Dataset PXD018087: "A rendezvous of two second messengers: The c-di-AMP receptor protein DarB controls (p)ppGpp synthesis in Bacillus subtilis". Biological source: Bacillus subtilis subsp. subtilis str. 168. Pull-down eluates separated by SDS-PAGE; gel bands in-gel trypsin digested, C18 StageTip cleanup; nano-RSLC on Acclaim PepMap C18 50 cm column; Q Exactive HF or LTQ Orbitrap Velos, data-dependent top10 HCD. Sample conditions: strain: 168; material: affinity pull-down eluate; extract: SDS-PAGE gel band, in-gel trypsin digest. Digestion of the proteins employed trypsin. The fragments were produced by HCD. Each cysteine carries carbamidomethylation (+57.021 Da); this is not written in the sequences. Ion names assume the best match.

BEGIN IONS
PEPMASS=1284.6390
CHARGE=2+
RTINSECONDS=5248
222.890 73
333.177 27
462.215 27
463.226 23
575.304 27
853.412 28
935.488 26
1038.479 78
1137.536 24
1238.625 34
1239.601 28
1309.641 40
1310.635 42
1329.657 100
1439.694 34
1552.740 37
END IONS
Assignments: 333.18 y3 +ADK, 462.22 y4 +E, 575.30 y5 +I, 853.41 y7 +FM, 1038.48 y9 +GQ, 1238.63 y11 +TV, 1309.64 y12 +A, 1329.66 b12, 1310.64 y12 iso1
Leading candidate: MISLQSDQLLEATVGQFMIEADK with an M+1 precursor (prob. 20%); else MISLQSDQLLEATVGQ(deam)FMIEADK (prob. 15%)
Precursor neutral mass: 2567.263 Da (M+1 peak)